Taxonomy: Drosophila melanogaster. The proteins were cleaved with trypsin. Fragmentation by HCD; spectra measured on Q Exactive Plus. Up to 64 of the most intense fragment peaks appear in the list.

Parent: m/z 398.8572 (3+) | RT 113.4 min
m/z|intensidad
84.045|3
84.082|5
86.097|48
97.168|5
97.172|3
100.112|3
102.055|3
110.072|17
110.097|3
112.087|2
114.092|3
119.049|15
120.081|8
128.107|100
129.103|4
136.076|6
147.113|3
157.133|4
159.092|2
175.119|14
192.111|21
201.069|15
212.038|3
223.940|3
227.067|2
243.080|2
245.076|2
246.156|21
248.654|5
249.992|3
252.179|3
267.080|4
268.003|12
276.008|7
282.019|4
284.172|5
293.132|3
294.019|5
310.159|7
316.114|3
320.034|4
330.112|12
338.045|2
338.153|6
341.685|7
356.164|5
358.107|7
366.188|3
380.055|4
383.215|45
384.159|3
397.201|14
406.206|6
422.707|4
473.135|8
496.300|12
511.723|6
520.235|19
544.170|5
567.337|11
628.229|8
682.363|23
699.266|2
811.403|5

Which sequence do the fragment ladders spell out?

For precursor m/z 398.8572 and charge 3+: neutral mass 1193.550 Da.

The y series goes from the C-terminus, and its starting value is water plus a proton (19.018):
y1 175.119: +156.101 = R
y2 246.156: +71.037 = A
y3 383.215: +137.059 = H
y4 496.300: +113.085 = L/I
y5 567.337: +71.037 = A
y6 682.363: +115.026 = D
y7 811.403: +129.040 = E
Difference between MH+ and the last y ion: 383.15 = a gap, not read here

Reading the b ions from the N-terminus, with a proton (1.007) as the start:
b? 384.159: +383.152 = a gap, not read here
b? 628.229: +244.070 = possibly D + E, or M(+15.99) + P (order not shown)
b? 699.266: +71.037 = A

So far the sequence reads <gap 383.152>EDALHAR, with masses in place of the unread parts. L stands for leucine or isoleucine, which have the same mass.

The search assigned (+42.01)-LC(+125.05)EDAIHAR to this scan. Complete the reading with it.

383.152 = (+42.01)-LC(+125.05) (calculated 383.151)
Peptide mass: 1193.550 Da (calculated).

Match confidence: 90%
Marked peaks: 84.05 = immonium E-H2O; 86.10 = immonium L/I; 102.06 = immonium E; 110.07 = immonium H; 112.09 = immonium R-NH3; 128.11 = a1+; 175.12 = y1+; 192.11 = y3++; 227.07 = internal ED-H2O; 245.08 = internal ED; 246.16 = y2+; 248.65 = y4++; 284.17 = y5++; 316.11 = internal EDA; 330.11 = internal C(+125.05)E-CO; 341.69 = y6++; 356.16 = a2+; 358.11 = internal C(+125.05)E; 366.19 = y3-NH3+; 383.22 = y3+; 384.16 = b2+; 397.20 = y7-H2O++; 406.21 = y7++; 473.14 = internal C(+125.05)ED; 496.30 = y4+; 511.72 = y8-NH3++; 520.24 = y8++; 544.17 = internal C(+125.05)EDA; 567.34 = y5+; 628.23 = b4+; 682.36 = y6+; 699.27 = b5+; 811.40 = y7+